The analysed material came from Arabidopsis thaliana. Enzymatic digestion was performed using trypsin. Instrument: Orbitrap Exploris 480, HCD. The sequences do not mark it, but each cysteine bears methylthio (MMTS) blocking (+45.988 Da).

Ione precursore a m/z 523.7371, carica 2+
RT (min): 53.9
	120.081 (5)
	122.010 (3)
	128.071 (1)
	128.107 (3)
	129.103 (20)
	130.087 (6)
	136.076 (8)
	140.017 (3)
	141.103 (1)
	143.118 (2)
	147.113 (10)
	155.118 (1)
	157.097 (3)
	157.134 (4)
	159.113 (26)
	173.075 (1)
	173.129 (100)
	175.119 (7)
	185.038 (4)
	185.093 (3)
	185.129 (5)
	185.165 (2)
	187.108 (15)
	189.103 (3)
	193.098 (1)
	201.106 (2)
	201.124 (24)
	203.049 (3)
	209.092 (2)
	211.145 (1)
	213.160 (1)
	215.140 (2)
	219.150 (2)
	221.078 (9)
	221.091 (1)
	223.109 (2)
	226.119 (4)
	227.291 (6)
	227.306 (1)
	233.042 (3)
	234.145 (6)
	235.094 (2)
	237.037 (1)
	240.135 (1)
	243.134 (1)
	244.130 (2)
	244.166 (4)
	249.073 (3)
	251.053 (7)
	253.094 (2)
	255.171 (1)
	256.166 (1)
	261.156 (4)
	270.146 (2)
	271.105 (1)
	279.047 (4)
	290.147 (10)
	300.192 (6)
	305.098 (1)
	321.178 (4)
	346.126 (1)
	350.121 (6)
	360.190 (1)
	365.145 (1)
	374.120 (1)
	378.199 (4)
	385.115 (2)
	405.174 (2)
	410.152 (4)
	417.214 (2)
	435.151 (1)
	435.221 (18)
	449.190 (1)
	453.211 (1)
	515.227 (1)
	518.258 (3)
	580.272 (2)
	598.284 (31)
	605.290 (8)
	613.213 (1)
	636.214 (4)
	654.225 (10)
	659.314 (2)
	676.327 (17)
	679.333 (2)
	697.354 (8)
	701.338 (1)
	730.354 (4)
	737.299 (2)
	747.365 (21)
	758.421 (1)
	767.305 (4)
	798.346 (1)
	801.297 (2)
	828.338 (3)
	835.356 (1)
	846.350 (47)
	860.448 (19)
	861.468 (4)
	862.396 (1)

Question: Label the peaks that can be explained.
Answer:
147.113: y(1) +K
234.145: y(2) +S
321.178: y(3) +S
378.199: y(4) +G
435.221: y(5) +G
598.284: y(6) +Y
697.354: y(7) +V
846.350: y(8) +C
201.124: b(2) +SI
350.121: b(3) +C
449.190: b(4) +V
129.103: y(1)-H2O
130.087: y(1)-NH3
360.190: y(4)-H2O
417.214: y(5)-H2O
580.272: y(6)-H2O
828.338: y(8)-H2O
173.129: a(2)
515.227: parent-NH3++
193.098: internal YG-CO
221.078: internal CV-CO
221.091: internal YG
249.073: internal CV
365.145: internal YGGS
136.076: Imm-Y

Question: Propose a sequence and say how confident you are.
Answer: SICVYGGSSK 0.99

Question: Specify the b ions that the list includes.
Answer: b2, b3 and b4.

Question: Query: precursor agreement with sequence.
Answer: Error in ppm: +2.3 (calculated m/z 523.7359).